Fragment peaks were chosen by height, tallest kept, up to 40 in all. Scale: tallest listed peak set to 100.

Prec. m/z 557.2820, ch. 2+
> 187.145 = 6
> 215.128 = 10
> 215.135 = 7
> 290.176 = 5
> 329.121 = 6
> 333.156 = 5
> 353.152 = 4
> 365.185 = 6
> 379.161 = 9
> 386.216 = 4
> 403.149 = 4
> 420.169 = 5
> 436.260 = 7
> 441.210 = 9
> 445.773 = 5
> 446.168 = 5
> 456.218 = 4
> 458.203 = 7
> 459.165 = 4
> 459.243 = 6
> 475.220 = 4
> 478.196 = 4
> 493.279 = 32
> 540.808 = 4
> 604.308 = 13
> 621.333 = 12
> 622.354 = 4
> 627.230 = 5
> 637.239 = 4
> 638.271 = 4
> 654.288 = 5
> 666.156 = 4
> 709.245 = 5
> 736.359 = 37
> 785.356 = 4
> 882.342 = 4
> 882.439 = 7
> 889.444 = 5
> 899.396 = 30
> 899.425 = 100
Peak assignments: y4 (436.260) | y5 +G (493.279) | y6 +Q (621.333) | y7 +D (736.359) | y8 +Y (899.425) | b2 +TL (215.135) | y6-NH3 (604.308) | y8-H2O++ (441.210) | b4-H2O (475.220) | a2 (187.145) | internal QGF (333.156)
Best match: TLYDQGFAAK (prob. 99%)
Modified residues: none | Chemical formula: C51H76N12O16 | Theoretical neutral mass: 1112.5502 Da | Protein match: RND family efflux transporter, MFP subunit (CCNA_00979, A0A0H3C6V7) | Location: 125-134 | Species: Caulobacter vibrioides | Observed mass: 1112.549 Da

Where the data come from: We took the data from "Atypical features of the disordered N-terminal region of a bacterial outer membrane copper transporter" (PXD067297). The biological material was derived from Caulobacter vibrioides NA1000. Experimental condition: strain: NA1000; medium: PYE. enzyme=trypsin. Instrument | timsTOF Pro.